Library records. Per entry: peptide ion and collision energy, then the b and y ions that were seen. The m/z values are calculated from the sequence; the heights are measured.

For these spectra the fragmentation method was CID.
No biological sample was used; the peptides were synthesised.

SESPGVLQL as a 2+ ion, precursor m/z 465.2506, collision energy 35
mz = 217.082 | i = 4 | annotation = b2,
mz = 260.160 | i = 3 | annotation = y2,
mz = 304.114 | i = 7 | annotation = b3,
mz = 373.245 | i = 87 | annotation = y3,
mz = 401.167 | i = 2 | annotation = b4,
mz = 458.188 | i = 2 | annotation = b5,
mz = 529.334 | i = 1 | annotation = y5,
mz = 557.257 | i = 100 | annotation = b6,
mz = 626.387 | i = 12 | annotation = y6,
mz = 670.341 | i = 6 | annotation = b7,
mz = 713.419 | i = 2 | annotation = y7,
mz = 798.399 | i = 14 | annotation = b8

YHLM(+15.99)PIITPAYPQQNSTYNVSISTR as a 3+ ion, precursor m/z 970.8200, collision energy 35
mz = 301.130 | i = 1 | annotation = b2,
mz = 363.199 | i = 12 | annotation = y3,
mz = 414.214 | i = 2 | annotation = b3,
mz = 476.283 | i = 5 | annotation = y4,
mz = 561.249 | i = 5 | annotation = b4,
mz = 563.315 | i = 35 | annotation = y5,
mz = 564.288 | i = 7 | annotation = y10^2,
mz = 577.307 | i = 5 | annotation = b10^2,
mz = 621.310 | i = 1 | annotation = y11^2,
mz = 658.839 | i = 7 | annotation = b11^2,
mz = 662.383 | i = 6 | annotation = y6,
mz = 685.339 | i = 4 | annotation = y12^2,
mz = 707.365 | i = 3 | annotation = b12^2,
mz = 771.386 | i = 7 | annotation = b6,
mz = 776.426 | i = 15 | annotation = y7,
mz = 797.895 | i = 100 | annotation = y14^2,
mz = 835.424 | i = 10 | annotation = b14^2,
mz = 879.426 | i = 32 | annotation = y15^2,
mz = 884.470 | i = 35 | annotation = b7,
mz = 892.445 | i = 17 | annotation = b15^2,
mz = 914.945 | i = 3 | annotation = y16^2,
mz = 935.961 | i = 8 | annotation = b16^2,
mz = 939.489 | i = 16 | annotation = y8,
mz = 963.471 | i = 8 | annotation = y17^2,
mz = 985.518 | i = 26 | annotation = b8,
mz = 986.485 | i = 10 | annotation = b17^2,
mz = 1013.995 | i = 63 | annotation = y18^2,
mz = 1040.537 | i = 13 | annotation = y9,
mz = 1068.017 | i = 6 | annotation = b18^2,
mz = 1070.537 | i = 3 | annotation = y19^2,
mz = 1082.570 | i = 2 | annotation = b9,
mz = 1125.038 | i = 12 | annotation = b19^2,
mz = 1127.569 | i = 15 | annotation = y10,
mz = 1153.607 | i = 17 | annotation = b10,
mz = 1174.573 | i = 49 | annotation = b20^2,
mz = 1175.605 | i = 18 | annotation = y21^2,
mz = 1218.089 | i = 9 | annotation = b21^2,
mz = 1241.612 | i = 15 | annotation = y11,
mz = 1274.631 | i = 22 | annotation = b22^2,
mz = 1305.665 | i = 2 | annotation = y23^2,
mz = 1316.671 | i = 82 | annotation = b11,
mz = 1318.147 | i = 42 | annotation = b23^2,
mz = 1368.671 | i = 2 | annotation = b24^2,
mz = 1369.671 | i = 8 | annotation = y12,
mz = 1497.729 | i = 2 | annotation = y13,
mz = 1541.782 | i = 2 | annotation = b13,
mz = 1594.782 | i = 21 | annotation = y14

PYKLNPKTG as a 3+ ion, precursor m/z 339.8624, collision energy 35
mz = 177.087 | i = 6 | annotation = y2,
mz = 201.621 | i = 5 | annotation = y4^2,
mz = 251.655 | i = 2 | annotation = b4^2,
mz = 258.642 | i = 1 | annotation = y5^2,
mz = 261.123 | i = 3 | annotation = b2,
mz = 305.182 | i = 6 | annotation = y3,
mz = 308.676 | i = 10 | annotation = b5^2,
mz = 315.184 | i = 18 | annotation = y6^2,
mz = 379.232 | i = 11 | annotation = y7^2,
mz = 389.218 | i = 3 | annotation = b3,
mz = 402.235 | i = 22 | annotation = y4,
mz = 421.250 | i = 39 | annotation = b7^2,
mz = 460.764 | i = 100 | annotation = y8^2,
mz = 471.774 | i = 2 | annotation = b8^2,
mz = 502.302 | i = 6 | annotation = b4,
mz = 516.278 | i = 3 | annotation = y5,
mz = 616.345 | i = 1 | annotation = b5,
mz = 629.362 | i = 9 | annotation = y6

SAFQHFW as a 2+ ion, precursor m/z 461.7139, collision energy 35
mz = 159.076 | i = 18 | annotation = b2,
mz = 205.097 | i = 13 | annotation = y1,
mz = 306.145 | i = 8 | annotation = b3,
mz = 352.166 | i = 7 | annotation = y2,
mz = 359.669 | i = 2 | annotation = b6^2,
mz = 382.679 | i = 100 | annotation = y5^2,
mz = 418.198 | i = 7 | annotation = y6^2,
mz = 434.203 | i = 6 | annotation = b4,
mz = 489.224 | i = 11 | annotation = y3,
mz = 571.262 | i = 4 | annotation = b5,
mz = 617.283 | i = 21 | annotation = y4,
mz = 718.331 | i = 21 | annotation = b6,
mz = 764.352 | i = 70 | annotation = y5

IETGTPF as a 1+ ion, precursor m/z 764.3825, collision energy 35
mz = 243.134 | i = 3 | annotation = b2,
mz = 263.139 | i = 32 | annotation = y2,
mz = 344.182 | i = 6 | annotation = b3,
mz = 364.187 | i = 4 | annotation = y3,
mz = 401.203 | i = 1 | annotation = b4,
mz = 421.208 | i = 3 | annotation = y4,
mz = 502.251 | i = 100 | annotation = b5,
mz = 522.256 | i = 25 | annotation = y5,
mz = 599.304 | i = 3 | annotation = b6,
mz = 651.298 | i = 1 | annotation = y6

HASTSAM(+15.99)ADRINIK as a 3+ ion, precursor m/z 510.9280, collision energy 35
mz = 209.103 | i = 21 | annotation = b2,
mz = 242.611 | i = 3 | annotation = b5^2,
mz = 260.197 | i = 5 | annotation = y2,
mz = 322.216 | i = 13 | annotation = y5^2,
mz = 374.240 | i = 3 | annotation = y3,
mz = 387.166 | i = 3 | annotation = b8^2,
mz = 397.183 | i = 5 | annotation = b4,
mz = 415.248 | i = 3 | annotation = y7^2,
mz = 484.215 | i = 34 | annotation = b5,
mz = 487.324 | i = 11 | annotation = y4,
mz = 488.766 | i = 21 | annotation = y8^2,
mz = 522.730 | i = 3 | annotation = b10^2,
mz = 555.252 | i = 8 | annotation = b6,
mz = 567.800 | i = 5 | annotation = y10^2,
mz = 579.272 | i = 5 | annotation = b11^2,
mz = 618.324 | i = 16 | annotation = y11^2,
mz = 636.294 | i = 26 | annotation = b12^2,
mz = 643.425 | i = 8 | annotation = y5,
mz = 661.840 | i = 100 | annotation = y12^2,
mz = 692.836 | i = 24 | annotation = b13^2,
mz = 697.359 | i = 37 | annotation = y13^2,
mz = 702.288 | i = 11 | annotation = b7,
mz = 758.452 | i = 5 | annotation = y6,
mz = 829.489 | i = 3 | annotation = y7,
mz = 888.352 | i = 3 | annotation = b9

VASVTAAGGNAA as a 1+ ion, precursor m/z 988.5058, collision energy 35
mz = 389.178 | i = 1 | annotation = y5,
mz = 460.215 | i = 6 | annotation = y6,
mz = 531.252 | i = 7 | annotation = y7,
mz = 600.335 | i = 6 | annotation = b7,
mz = 632.300 | i = 10 | annotation = y8,
mz = 657.357 | i = 5 | annotation = b8,
mz = 714.378 | i = 4 | annotation = b9,
mz = 731.368 | i = 6 | annotation = y9,
mz = 818.400 | i = 7 | annotation = y10,
mz = 828.421 | i = 22 | annotation = b10,
mz = 889.437 | i = 3 | annotation = y11,
mz = 899.458 | i = 100 | annotation = b11

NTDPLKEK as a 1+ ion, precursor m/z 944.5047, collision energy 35
mz = 276.155 | i = 1 | annotation = y2,
mz = 404.250 | i = 5 | annotation = y3,
mz = 428.178 | i = 2 | annotation = b4,
mz = 517.334 | i = 1 | annotation = y4,
mz = 541.262 | i = 5 | annotation = b5,
mz = 614.387 | i = 100 | annotation = y5,
mz = 669.357 | i = 3 | annotation = b6,
mz = 729.414 | i = 5 | annotation = y6,
mz = 798.399 | i = 14 | annotation = b7,
mz = 830.462 | i = 2 | annotation = y7

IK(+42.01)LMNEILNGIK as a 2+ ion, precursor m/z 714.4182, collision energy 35
mz = 260.197 | i = 2 | annotation = y2,
mz = 284.197 | i = 35 | annotation = b2,
mz = 317.218 | i = 5 | annotation = y3,
mz = 397.281 | i = 26 | annotation = b3,
mz = 431.261 | i = 10 | annotation = y4,
mz = 442.749 | i = 2 | annotation = b7^2,
mz = 499.291 | i = 1 | annotation = b8^2,
mz = 516.281 | i = 1 | annotation = y9^2,
mz = 528.321 | i = 9 | annotation = b4,
mz = 544.345 | i = 13 | annotation = y5,
mz = 572.823 | i = 2 | annotation = y10^2,
mz = 584.823 | i = 6 | annotation = b10^2,
mz = 641.365 | i = 5 | annotation = b11^2,
mz = 642.364 | i = 3 | annotation = b5,
mz = 657.429 | i = 36 | annotation = y6,
mz = 771.407 | i = 6 | annotation = b6,
mz = 786.472 | i = 8 | annotation = y7,
mz = 884.491 | i = 10 | annotation = b7,
mz = 900.515 | i = 24 | annotation = y8,
mz = 997.575 | i = 7 | annotation = b8,
mz = 1031.555 | i = 47 | annotation = y9,
mz = 1111.618 | i = 4 | annotation = b9,
mz = 1144.639 | i = 100 | annotation = y10,
mz = 1168.639 | i = 5 | annotation = b10,
mz = 1281.724 | i = 13 | annotation = b11

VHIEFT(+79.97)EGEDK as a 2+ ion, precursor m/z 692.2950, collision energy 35
mz = 237.135 | i = 71 | annotation = b2,
mz = 262.140 | i = 12 | annotation = y2,
mz = 350.219 | i = 53 | annotation = b3,
mz = 391.182 | i = 2 | annotation = y3,
mz = 448.204 | i = 18 | annotation = y4,
mz = 479.261 | i = 18 | annotation = b4,
mz = 577.246 | i = 25 | annotation = y5,
mz = 626.330 | i = 25 | annotation = b5,
mz = 642.761 | i = 2 | annotation = y10^2,
mz = 758.260 | i = 10 | annotation = y6,
mz = 807.344 | i = 23 | annotation = b6,
mz = 905.329 | i = 17 | annotation = y7,
mz = 936.386 | i = 32 | annotation = b7,
mz = 993.408 | i = 1 | annotation = b8,
mz = 1034.371 | i = 8 | annotation = y8,
mz = 1122.450 | i = 9 | annotation = b9,
mz = 1147.455 | i = 100 | annotation = y9,
mz = 1237.477 | i = 7 | annotation = b10

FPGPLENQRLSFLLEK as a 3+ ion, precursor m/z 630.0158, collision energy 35
mz = 245.128 | i = 3 | annotation = b2,
mz = 302.150 | i = 1 | annotation = b3,
mz = 624.359 | i = 7 | annotation = y10^2,
mz = 688.880 | i = 6 | annotation = y11^2,
mz = 736.424 | i = 3 | annotation = y6,
mz = 745.422 | i = 10 | annotation = y12^2,
mz = 750.404 | i = 6 | annotation = b13^2,
mz = 793.949 | i = 30 | annotation = y13^2,
mz = 806.946 | i = 7 | annotation = b14^2,
mz = 822.459 | i = 100 | annotation = y14^2,
mz = 870.986 | i = 29 | annotation = y15^2

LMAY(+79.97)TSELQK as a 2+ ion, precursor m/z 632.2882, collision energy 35
mz = 245.132 | i = 14 | annotation = b2,
mz = 275.171 | i = 1 | annotation = y2,
mz = 302.669 | i = 1 | annotation = y5^2,
mz = 316.169 | i = 5 | annotation = b3,
mz = 388.255 | i = 5 | annotation = y3,
mz = 510.226 | i = 29 | annotation = y8^2,
mz = 517.298 | i = 8 | annotation = y4,
mz = 559.199 | i = 14 | annotation = b4,
mz = 575.746 | i = 21 | annotation = y9^2,
mz = 604.330 | i = 56 | annotation = y5,
mz = 660.246 | i = 2 | annotation = b5,
mz = 705.378 | i = 21 | annotation = y6,
mz = 747.278 | i = 2 | annotation = b6,
mz = 876.321 | i = 5 | annotation = b7,
mz = 948.407 | i = 21 | annotation = y7,
mz = 989.405 | i = 4 | annotation = b8,
mz = 1019.445 | i = 100 | annotation = y8,
mz = 1117.464 | i = 7 | annotation = b9,
mz = 1150.485 | i = 1 | annotation = y9

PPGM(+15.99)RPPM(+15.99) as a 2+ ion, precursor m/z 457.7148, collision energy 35
mz = 360.159 | i = 9 | annotation = y3,
mz = 409.188 | i = 100 | annotation = y7^2,
mz = 720.317 | i = 9 | annotation = y6,
mz = 817.370 | i = 9 | annotation = y7